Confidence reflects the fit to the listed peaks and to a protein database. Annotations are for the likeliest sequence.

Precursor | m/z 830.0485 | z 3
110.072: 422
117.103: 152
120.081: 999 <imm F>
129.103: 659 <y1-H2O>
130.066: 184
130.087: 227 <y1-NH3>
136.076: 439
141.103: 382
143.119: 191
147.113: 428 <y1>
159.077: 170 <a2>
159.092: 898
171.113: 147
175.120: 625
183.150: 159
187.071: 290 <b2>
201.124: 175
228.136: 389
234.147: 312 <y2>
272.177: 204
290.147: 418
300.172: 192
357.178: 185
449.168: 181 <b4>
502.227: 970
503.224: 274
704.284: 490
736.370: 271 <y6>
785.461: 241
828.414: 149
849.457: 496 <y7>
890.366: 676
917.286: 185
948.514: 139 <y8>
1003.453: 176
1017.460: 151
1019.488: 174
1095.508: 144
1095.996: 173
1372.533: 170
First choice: GEFDVQSTFEGDNNVLM(+15.99)QQVSK
Confidence: high
Lower-ranked matches: -
Mass error: +0.5 ppm
Intensity explained: 31%
Cleavages seen: 7 of 21
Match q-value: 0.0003
Observed mass: 2487.124 Da
Stretches of unproven order: G1-E2, F3-D4, V5-N14, M17-V20

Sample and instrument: Digestion of the proteins employed trypsin. The fragmentation method was HCD.